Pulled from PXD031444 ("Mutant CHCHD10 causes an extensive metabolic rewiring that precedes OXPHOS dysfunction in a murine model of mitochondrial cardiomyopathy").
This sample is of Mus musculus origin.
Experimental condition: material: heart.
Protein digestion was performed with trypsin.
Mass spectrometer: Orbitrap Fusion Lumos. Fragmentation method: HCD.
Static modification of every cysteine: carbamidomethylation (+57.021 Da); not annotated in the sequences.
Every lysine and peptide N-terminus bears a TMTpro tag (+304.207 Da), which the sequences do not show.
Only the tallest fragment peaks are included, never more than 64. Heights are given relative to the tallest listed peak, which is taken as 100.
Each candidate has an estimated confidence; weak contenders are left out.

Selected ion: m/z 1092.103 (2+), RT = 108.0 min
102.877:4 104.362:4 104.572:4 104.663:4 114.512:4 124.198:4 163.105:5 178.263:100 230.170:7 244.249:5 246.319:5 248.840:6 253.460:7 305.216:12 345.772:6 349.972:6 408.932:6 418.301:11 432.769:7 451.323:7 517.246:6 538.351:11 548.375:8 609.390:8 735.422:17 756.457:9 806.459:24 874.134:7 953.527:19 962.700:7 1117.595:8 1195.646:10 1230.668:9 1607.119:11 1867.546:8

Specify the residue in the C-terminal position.
K, that is, lysine.

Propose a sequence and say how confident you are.
1. LTSEAFIETMFASK (prob. 0.99)

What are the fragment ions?
305.216: tag ion
418.301: b1
451.323: y1
538.351: y2
609.390: y3
735.422: b4
756.457: y4
806.459: b5
953.527: b6
1117.595: y7
1195.646: b8
1230.668: y8

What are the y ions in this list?
y1, y2, y3, y4, y7 and y8.